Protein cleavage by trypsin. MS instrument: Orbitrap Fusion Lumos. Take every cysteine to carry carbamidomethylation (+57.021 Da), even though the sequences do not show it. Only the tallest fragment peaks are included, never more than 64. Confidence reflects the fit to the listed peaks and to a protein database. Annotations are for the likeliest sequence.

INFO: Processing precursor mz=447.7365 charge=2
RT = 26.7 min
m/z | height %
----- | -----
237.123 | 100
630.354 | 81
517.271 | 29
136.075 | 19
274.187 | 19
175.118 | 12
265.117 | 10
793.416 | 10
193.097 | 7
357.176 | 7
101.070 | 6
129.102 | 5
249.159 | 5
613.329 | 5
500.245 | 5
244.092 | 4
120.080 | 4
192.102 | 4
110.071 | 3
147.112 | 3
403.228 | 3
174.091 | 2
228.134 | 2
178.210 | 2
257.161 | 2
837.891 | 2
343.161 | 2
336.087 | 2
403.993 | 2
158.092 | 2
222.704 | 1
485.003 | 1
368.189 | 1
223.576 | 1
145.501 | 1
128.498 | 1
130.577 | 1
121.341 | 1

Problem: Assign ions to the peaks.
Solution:
175.118 y1+
274.187 y2+
403.228 y3+
517.271 y4+
630.354 y5+
793.416 y6+
265.117 b2+
158.092 y1-NH3+
257.161 y2-NH3+
500.245 y4-NH3+
613.329 y5-NH3+
237.123 a2+
228.134 int LN
244.092 int NE
343.161 int NEV
357.176 int LNE
136.075 imm. Y

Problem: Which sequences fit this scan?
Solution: TYLNEVR - confident, 99%

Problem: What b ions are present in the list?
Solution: b2.

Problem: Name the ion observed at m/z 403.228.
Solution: Peak m/z 403.228 -> y3+: the last 3 residues (EVR), charge 1+.